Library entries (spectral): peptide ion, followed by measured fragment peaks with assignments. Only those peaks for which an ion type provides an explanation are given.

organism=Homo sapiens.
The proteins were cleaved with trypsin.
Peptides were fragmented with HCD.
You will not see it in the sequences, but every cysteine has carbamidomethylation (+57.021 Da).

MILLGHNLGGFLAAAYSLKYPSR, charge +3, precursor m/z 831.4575
120.081 | 0.106 immonium F
136.076 | 0.069 immonium Y
175.119 | 0.112 y1+
217.138 | 0.493 a2+
245.133 | 0.583 b2+
358.217 | 0.639 b3+
359.205 | 0.560 y3+
422.216 | 0.067 LGHN internal
425.744 | 0.100 y7++
443.308 | 0.076 a4+
471.302 | 0.089 b4+
507.276 | 0.172 y8++
522.269 | 1.000 y4+
542.795 | 0.114 y9++
577.314 | 0.184 b11++
578.314 | 0.184 y10++
613.833 | 0.135 y11++
633.857 | 0.152 b12++
634.358 | 0.157 b12++ isotope
637.389 | 0.080 a6+
650.364 | 0.519 y5+
665.383 | 0.166 b6+
669.375 | 0.253 b13++
704.894 | 0.197 b14++
712.387 | 0.257 y20+++
740.412 | 0.101 b15++
750.082 | 0.440 y21+++
763.448 | 0.274 y6+
779.426 | 0.120 b7+
800.931 | 0.261 y15++
825.456 | 0.147 precursor-H2O+++
825.788 | 0.261 precursor-NH3+++
850.480 | 0.497 y7+
857.472 | 0.177 y16++
892.509 | 0.120 b8+
914.497 | 0.341 y17++
983.024 | 0.311 y18++
1006.556 | 0.070 b10+
1011.536 | 0.700 y19++
1013.544 | 0.431 y8+
1067.591 | 0.077 b20++
1068.080 | 0.311 y20++
1084.582 | 0.287 y9+
1124.620 | 0.147 y21++
1153.623 | 0.200 b11+
1155.620 | 0.264 y10+
1226.658 | 0.180 y11+
Est. probability: 99%

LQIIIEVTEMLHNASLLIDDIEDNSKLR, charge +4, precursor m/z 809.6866
110.072 | 0.067 immonium H
175.119 | 0.066 y1+
199.180 | 0.293 II-CO internal
201.124 | 0.059 VT internal
214.154 | 0.088 a2+
225.123 | 0.195 b2-NH3+
227.175 | 0.215 II internal
242.150 | 1.000 b2+
288.204 | 0.052 y2+
338.208 | 0.055 b3-NH3+
340.260 | 0.042 III internal
342.201 | 0.073 IEV internal
355.234 | 0.354 b3+
356.221 | 0.050 IIE internal
455.287 | 0.050 IIEV internal
468.318 | 0.093 b4+
487.769 | 0.060 y8++
545.285 | 0.054 y9++
602.793 | 0.055 y10++
617.375 | 0.136 y5+
659.335 | 0.083 y11++
715.880 | 0.048 y12++
732.404 | 0.152 y6+
842.766 | 0.043 y22+++
861.443 | 0.300 y7+
885.784 | 0.056 y23+++
908.481 | 0.048 y16++
923.484 | 0.072 y24+++
961.173 | 0.057 y25+++
974.524 | 0.127 y8+
1033.556 | 0.046 y18++
1089.555 | 0.179 y9+
1204.582 | 0.414 y10+
1214.117 | 0.087 y21++
1317.662 | 0.243 y11+
1328.169 | 0.066 y23++
1384.709 | 0.057 y24++
1430.748 | 0.100 y12+
Est. probability: 99%

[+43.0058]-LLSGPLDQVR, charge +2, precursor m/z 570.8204
242.185 | 0.050 a2+
252.173 | 0.065 b2-H2O+
270.180 | 0.303 b2+
274.185 | 0.042 y2+
339.202 | 0.055 b3-H2O+
357.212 | 0.050 b3+
364.207 | 0.199 y6++
392.717 | 0.064 y7++
396.223 | 0.048 b4-H2O+
402.244 | 0.141 y3+
436.233 | 0.034 y8++
483.773 | 0.036 y9-H2O++
517.274 | 0.109 y4+
727.407 | 0.431 y6+
784.429 | 0.591 y7+
853.448 | 0.044 y8-H2O+
871.460 | 1.000 y8+
984.542 | 0.225 y9+
Est. probability: 99%